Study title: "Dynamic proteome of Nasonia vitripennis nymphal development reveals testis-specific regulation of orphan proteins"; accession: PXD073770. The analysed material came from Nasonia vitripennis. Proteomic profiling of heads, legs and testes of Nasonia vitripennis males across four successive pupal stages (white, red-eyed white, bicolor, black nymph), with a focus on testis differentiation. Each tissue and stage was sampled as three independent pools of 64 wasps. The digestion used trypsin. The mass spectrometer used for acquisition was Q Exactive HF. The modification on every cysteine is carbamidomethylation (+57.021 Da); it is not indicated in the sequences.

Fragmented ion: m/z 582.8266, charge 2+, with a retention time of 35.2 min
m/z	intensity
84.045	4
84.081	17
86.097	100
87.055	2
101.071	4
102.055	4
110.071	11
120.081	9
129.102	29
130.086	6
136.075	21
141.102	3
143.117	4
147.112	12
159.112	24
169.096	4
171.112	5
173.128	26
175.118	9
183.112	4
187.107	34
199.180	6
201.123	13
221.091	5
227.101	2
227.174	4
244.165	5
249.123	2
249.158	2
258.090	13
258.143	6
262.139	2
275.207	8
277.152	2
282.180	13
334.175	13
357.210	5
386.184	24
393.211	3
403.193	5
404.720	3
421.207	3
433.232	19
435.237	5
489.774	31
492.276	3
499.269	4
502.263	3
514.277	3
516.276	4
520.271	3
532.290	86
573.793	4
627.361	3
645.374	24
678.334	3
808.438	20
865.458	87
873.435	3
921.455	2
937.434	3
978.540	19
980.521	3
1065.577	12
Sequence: VSIGYLPCKK
Assignment confidence: firm, 99%
Alternative assignments: nothing close
Modified residues: only the fixed ones | Elemental formula: C53H89N13O14S | Theoretical neutral mass: 1163.6373 Da | Precursor mass error: +1.2 ppm | Intensity explained: 88% | Bonds covered: 9 of 9 | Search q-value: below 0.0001 | Taxon: Nasonia vitripennis | Order not fixed by the main ion series: none
Peak assignments:
y1 147.112
y2 275.207
y3 435.237
y4 532.290
y5 645.374
y6 808.438
y6++ 404.720
y7 865.458
y7++ 433.232
y8 978.540
y8++ 489.774
y9 1065.577
b2 187.107
b4 357.210
b5 520.271
y1-H2O 129.102
y1-NH3 130.086
y4-H2O 514.277
b2-H2O 169.096
b3-H2O 282.180
b5-H2O 502.263
a2 159.112
IG-CO internal 143.117
IG internal 171.112
SI-CO internal 173.128
SI-H2O internal 183.112
SI internal 201.123
GY internal 221.091
YL-CO internal 249.158
PC internal 258.090
SIG internal 258.143
YL internal 277.152
IGY internal 334.175
PCK internal 386.184
SIGY internal 421.207
LPCK internal 499.269
Imm-K-NH3 84.081
Imm-L/I 86.097
Imm-Y 136.075